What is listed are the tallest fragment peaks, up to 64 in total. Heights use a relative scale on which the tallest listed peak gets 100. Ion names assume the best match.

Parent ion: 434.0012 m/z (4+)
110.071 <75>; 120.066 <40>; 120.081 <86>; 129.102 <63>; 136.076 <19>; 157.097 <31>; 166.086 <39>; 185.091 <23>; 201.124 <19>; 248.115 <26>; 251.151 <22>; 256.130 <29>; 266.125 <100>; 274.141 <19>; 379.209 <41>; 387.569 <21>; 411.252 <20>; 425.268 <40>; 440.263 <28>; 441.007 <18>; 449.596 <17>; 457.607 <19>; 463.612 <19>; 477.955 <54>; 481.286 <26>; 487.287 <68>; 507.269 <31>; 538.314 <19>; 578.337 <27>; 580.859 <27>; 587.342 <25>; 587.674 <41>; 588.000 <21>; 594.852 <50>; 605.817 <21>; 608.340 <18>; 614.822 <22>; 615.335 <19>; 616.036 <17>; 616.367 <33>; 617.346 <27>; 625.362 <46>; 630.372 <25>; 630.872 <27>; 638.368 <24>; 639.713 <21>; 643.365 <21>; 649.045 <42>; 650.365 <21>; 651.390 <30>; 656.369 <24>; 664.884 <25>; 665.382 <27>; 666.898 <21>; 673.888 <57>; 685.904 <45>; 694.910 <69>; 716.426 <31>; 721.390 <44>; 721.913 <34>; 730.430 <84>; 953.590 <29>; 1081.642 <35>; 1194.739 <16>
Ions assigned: b3 = 266.125; b15²⁺ = 730.430; immonium H = 110.071; b14²⁺ = 694.910; b15³⁺ = 487.287; b12²⁺ = 594.852; b14-H2O²⁺ = 685.904; b4 = 379.209; b15-NH3²⁺ = 721.913; b5 = 507.269; b13²⁺ = 651.390; y3-H2O = 256.130; parent³⁺ = 578.337; b3-H2O = 248.115; b14³⁺ = 463.612; b11²⁺ = 538.314; y3 = 274.141
Sequence: GAHLQGGAKRVIISAPSA
Est. probability: 0.90
Modified residues: none | Elemental formula: C75H129N25O22 | Error: +0.7 ppm | Backbone bonds with an ion: 8 of 17 | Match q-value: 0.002 | Organism: Homo sapiens | Precursor neutral mass: 1731.976 Da | Residues the ladder does not order: G1-H3, G6-V11, P16-A18

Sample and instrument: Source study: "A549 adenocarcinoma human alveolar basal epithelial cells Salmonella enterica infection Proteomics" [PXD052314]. Species in the dataset: Escherichia coli and Homo sapiens. Conditions of this sample: strain: A549; material: cells. Enzyme: none (no digestion step). Spectra were recorded on Orbitrap Exploris 480 using HCD fragmentation.